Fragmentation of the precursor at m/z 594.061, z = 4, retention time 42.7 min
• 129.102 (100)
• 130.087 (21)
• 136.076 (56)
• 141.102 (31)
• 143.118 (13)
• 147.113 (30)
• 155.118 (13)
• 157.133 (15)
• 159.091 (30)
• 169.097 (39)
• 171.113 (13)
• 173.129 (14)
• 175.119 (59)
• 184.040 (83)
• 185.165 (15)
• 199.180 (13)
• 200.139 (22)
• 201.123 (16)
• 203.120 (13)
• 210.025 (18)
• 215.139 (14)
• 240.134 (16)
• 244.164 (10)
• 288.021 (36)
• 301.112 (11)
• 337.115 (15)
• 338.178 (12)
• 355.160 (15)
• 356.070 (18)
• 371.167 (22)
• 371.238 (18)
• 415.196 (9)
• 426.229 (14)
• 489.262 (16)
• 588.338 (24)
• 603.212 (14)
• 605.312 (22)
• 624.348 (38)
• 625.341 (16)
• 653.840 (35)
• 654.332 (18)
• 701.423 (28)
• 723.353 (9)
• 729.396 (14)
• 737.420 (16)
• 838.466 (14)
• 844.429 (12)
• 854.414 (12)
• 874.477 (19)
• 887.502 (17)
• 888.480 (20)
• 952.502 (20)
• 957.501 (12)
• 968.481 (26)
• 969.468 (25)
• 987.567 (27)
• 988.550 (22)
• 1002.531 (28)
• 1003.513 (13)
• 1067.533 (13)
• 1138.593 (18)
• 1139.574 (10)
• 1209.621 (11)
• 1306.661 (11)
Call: LPNTLSGGGGNVPAADNTLGTKYR - very likely
Theoretical neutral mass: 2372.2084 Da; Matched intensity: 28%; Protein: IPTL-CTERM protein sorting domain-containing protein (MELA_00855, A0A564ZIL9); Taxon: Candidatus Methylomirabilis; Neutral mass: 2372.215 Da
Marked peaks:
175.119 → y1
136.076 → immonium Y
624.348 → y5
653.840 → y12²⁺
968.481 → b11
605.312 → y11²⁺
1138.593 → y10
240.134 → int. PAA
737.420 → y6
355.160 → int. PAAD
838.466 → y7
426.229 → b4
1067.533 → b12
338.178 → y2
301.112 → int. ADN
1209.621 → y11
1306.661 → b15
723.353 → b8-NH3

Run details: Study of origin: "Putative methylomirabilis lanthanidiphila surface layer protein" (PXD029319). The sample was obtained from Candidatus Methylomirabilis lanthanidiphila. The sample: material: enriched S-layer patches from bioreactor enrichment culture; medium: nitrite mineral medium with methane; extract: S-layer enrichment (SDS boiling, ultracentrifugation). The digesting enzyme was trypsin. The measurements were made on Q Exactive.